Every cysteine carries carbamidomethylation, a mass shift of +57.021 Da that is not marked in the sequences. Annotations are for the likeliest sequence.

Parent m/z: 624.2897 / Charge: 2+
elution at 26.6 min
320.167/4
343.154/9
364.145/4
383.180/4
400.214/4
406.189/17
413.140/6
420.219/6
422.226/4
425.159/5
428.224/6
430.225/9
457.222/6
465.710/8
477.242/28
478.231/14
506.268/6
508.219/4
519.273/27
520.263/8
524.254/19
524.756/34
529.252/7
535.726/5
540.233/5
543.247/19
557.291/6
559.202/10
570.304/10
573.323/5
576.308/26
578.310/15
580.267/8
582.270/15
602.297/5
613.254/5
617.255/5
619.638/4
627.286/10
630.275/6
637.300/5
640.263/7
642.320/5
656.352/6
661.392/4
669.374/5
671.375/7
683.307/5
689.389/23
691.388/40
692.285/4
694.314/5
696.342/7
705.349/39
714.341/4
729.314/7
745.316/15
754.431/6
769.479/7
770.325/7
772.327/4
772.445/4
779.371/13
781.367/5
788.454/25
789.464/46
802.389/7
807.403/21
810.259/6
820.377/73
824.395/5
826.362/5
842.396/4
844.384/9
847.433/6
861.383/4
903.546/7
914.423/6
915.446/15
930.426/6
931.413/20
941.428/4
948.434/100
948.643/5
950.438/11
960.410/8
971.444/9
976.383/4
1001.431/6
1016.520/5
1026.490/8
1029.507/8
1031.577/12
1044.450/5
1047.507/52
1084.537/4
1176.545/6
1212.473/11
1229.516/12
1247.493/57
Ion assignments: 406.189 -> y4, 519.273 -> y5, 705.349 -> y6, 820.377 -> y7, 948.434 -> y8, 1047.507 -> y9, 524.254 -> y9 2+, 1176.545 -> y10, 729.314 -> b6, 842.396 -> b7, 1044.450 -> b9, 930.426 -> y8-H2O, 931.413 -> y8-NH3, 465.710 -> y8-H2O 2+, 580.267 -> y10-NH3 2+, 824.395 -> b7-H2O
Rank 1: AEVQDWLSN(deam)GK [0.98]
Modifications: deamidation on N9; Molecular formula: C54H82N14O20; Mass error: -14.5 ppm; Explained intensity: 32%; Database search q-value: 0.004; From protein: DSBA-like thioredoxin domain-containing protein (PDIGIT_LOCUS8097, A0A9W4UHC4); Residues: 155-165; Observed mass: 1246.565 Da; Stretches of unproven order: S8-N9, G10-K11

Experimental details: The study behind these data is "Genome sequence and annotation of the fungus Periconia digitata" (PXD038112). The sample comes from Periconia digitata. Enzyme used for proteolysis: trypsin. Data acquired on timsTOF Pro.